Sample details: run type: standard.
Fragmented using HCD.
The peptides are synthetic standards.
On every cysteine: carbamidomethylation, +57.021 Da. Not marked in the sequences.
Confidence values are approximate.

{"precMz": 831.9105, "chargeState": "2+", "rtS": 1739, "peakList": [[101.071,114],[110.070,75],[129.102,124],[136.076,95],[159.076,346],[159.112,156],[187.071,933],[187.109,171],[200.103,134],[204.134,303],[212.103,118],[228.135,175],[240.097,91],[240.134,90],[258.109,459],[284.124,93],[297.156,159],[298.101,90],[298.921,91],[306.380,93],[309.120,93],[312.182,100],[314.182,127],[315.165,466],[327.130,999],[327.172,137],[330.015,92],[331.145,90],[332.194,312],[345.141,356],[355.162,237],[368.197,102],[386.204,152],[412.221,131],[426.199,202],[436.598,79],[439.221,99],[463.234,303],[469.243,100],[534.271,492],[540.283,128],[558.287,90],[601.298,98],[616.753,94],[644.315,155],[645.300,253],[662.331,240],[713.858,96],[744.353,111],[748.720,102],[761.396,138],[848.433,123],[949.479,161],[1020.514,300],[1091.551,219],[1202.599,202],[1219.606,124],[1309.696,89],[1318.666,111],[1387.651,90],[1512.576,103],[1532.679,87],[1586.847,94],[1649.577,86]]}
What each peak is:
101.07,immonium Q
129.10,y1-H2O
159.08,a2
187.07,b2
187.11,y2-NH3
200.10,internal QA
204.13,y2
228.14,internal VQ
240.10,b3-H2O
258.11,b3
314.18,y3-H2O
315.17,y3-NH3
327.13,b4-H2O
331.15,internal QAM
332.19,y3
345.14,b4
386.20,internal ASVQ
426.20,b5-H2O
463.23,y4
534.27,y5
601.30,y12-H2O^2+
645.30,y6-NH3
662.33,y6
761.40,y7
848.43,y8
949.48,y9
1020.51,y10
1091.55,y11
1202.60,y12-NH3
1219.61,y12
1318.67,y13
Putative peptide: DAASVQAATSVQAMQGK (confidence 99%)
Calculated mass: 1661.8043 Da
Explained intensity: 70%
Neutral mass: 1661.806 Da
Residues whose order the peaks leave open: D1-A2, G16-K17